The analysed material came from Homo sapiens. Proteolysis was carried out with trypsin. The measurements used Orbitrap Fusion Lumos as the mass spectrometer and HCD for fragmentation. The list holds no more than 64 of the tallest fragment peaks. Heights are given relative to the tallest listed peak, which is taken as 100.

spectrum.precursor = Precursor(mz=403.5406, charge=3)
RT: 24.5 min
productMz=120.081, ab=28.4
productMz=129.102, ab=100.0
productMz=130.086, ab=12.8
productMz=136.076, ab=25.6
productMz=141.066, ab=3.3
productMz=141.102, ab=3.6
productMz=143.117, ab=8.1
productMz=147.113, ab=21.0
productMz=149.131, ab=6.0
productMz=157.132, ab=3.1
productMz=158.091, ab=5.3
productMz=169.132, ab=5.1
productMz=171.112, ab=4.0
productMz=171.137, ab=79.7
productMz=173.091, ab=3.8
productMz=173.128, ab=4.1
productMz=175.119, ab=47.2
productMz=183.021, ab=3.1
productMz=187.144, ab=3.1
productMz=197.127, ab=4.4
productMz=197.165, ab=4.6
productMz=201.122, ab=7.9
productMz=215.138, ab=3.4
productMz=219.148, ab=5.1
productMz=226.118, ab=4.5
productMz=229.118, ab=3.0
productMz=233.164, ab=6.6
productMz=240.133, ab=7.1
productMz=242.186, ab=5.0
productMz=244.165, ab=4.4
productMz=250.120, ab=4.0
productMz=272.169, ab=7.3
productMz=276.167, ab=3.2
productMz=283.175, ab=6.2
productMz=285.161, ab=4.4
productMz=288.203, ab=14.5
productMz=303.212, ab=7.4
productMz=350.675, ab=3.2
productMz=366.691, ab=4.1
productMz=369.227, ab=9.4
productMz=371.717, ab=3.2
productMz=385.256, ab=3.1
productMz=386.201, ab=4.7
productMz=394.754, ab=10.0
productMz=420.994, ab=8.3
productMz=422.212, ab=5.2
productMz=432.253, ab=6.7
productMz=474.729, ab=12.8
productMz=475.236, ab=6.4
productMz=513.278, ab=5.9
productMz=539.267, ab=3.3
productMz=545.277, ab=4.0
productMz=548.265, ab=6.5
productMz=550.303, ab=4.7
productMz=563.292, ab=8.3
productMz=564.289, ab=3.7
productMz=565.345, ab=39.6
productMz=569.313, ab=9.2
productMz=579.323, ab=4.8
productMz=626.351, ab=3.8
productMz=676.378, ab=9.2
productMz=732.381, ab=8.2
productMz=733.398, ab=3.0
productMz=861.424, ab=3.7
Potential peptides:
* LFSEYHEKR | 99%
Elemental formula: C55H81N15O16
Calculated mass: 1207.5986 Da
Mass error: +1.2 ppm
Matched intensity: 28%
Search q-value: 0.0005
Taxon: Homo sapiens
Order not fixed by the main ion series: none
Annotation: 175.119 = y1, 303.212 = y2, 432.253 = y3, 569.313 = y4, 285.161 = y4²⁺, 732.381 = y5, 366.691 = y5²⁺, 861.424 = y6, 474.729 = y7²⁺, 548.265 = y8²⁺, 158.091 = y1-NH3, 422.212 = y6-H2O²⁺, 539.267 = y8-H2O²⁺, 233.164 = a2, 120.081 = imm F, 136.076 = imm Y